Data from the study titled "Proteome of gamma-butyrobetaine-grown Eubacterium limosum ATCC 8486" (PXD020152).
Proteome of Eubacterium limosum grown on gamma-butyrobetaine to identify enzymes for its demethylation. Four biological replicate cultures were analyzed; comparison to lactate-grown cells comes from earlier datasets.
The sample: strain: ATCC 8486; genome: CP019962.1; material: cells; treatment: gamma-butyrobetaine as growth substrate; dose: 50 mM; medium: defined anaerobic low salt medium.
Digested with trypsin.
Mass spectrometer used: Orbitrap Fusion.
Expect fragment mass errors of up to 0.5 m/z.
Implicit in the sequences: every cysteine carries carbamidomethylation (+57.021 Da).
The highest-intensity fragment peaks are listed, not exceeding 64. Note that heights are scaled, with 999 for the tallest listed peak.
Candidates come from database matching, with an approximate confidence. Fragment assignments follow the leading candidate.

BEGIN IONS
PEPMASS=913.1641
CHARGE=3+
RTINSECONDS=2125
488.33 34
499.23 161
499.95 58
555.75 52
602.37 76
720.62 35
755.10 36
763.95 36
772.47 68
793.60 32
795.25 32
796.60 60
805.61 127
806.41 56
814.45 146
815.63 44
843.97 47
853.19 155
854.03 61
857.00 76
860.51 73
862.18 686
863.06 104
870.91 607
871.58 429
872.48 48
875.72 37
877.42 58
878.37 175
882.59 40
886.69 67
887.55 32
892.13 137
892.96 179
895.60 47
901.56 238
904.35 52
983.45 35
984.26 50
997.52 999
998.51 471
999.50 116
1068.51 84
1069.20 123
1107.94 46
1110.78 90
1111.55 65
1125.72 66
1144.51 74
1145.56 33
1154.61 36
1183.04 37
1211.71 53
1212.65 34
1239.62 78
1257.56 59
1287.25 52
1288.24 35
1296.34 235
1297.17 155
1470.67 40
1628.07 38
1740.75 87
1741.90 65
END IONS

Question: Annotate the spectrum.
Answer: 488.33 (y4); 499.23 (y9++ or b9++); 602.37 (y5); 720.62 (b14++); 763.95 (b15++); 772.47 (y7); 805.61 (b16-H2O++); 814.45 (b16++); 862.18 (b17-H2O++); 870.91 (b17++); 871.58 (y17++); 882.59 (y8-H2O); 983.45 (b19++); 997.52 (y9); 998.51 (y9 13C); 1068.51 (b21++); 1110.78 (y10); 1125.72 (b22++); 1154.61 (b11); 1183.04 (b23++); 1211.71 (y11); 1212.65 (y11 13C); 1296.34 (b25++); 1470.67 (y14); 1740.75 (b17)

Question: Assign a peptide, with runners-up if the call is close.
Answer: VRLEGNVIDASIGDSTLPQGINDIIK (99%)

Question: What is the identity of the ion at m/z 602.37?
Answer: m/z 602.37 is y5: the last 5 residues (NDIIK), charge 1+.

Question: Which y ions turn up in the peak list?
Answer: y4, y5, y7, y9, y10, y11, y14 and y17.

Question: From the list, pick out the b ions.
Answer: b11, b14, b15, b16, b17, b19, b21, b22, b23 and b25.

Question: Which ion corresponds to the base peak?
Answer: m/z: 997.52 | Ion: y9 | Description: the last 9 residues (PQGINDIIK), charge 1+